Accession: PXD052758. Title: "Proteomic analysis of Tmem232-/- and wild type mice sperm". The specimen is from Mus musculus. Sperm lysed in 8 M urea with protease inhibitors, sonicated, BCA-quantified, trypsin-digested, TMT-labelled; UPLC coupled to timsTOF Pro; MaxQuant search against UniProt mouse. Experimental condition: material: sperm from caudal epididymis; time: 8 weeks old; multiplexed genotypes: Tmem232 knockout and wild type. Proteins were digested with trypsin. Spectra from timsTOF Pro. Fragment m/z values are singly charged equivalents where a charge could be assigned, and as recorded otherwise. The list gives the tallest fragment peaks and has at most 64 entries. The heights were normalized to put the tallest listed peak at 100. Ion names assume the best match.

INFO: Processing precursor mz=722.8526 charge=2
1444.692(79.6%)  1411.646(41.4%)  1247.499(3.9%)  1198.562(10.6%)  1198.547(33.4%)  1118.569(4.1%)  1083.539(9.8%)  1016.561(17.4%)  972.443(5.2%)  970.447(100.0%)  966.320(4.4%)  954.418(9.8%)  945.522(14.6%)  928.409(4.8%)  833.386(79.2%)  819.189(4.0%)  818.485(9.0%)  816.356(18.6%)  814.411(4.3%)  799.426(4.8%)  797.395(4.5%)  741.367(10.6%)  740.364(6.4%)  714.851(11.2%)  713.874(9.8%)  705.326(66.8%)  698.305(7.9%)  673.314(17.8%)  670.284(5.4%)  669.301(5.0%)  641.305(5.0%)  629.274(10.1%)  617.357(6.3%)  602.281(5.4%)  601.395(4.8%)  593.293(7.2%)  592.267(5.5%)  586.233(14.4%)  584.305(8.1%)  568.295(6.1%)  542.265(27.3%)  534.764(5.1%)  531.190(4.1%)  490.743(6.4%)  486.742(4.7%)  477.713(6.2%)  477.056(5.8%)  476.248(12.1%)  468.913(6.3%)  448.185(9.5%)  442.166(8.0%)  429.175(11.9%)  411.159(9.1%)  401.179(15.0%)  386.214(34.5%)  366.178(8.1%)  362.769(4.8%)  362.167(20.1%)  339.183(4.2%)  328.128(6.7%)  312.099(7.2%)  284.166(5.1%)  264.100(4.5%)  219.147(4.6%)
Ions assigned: 219.147 a2, 362.167 b3, 366.178 int(DIH), 386.214 y3, 542.265 y9(2+), 673.314 y11(2+), 705.326 y6, 740.364 b6, 797.395 b7, 816.356 y7-NH3, 833.386 y7, 970.447 y8, 1083.539 y9, 1198.562 y10, 1444.692 parent
Candidate peptides:
* VFDIHQGFDNPR (confidence 99%)
Modified residues: none
Theoretical neutral mass: 1443.6895 Da
Explained intensity: 54%
Cleavages seen: 8 of 11
Species: Mus musculus
Observed mass: 1443.691 Da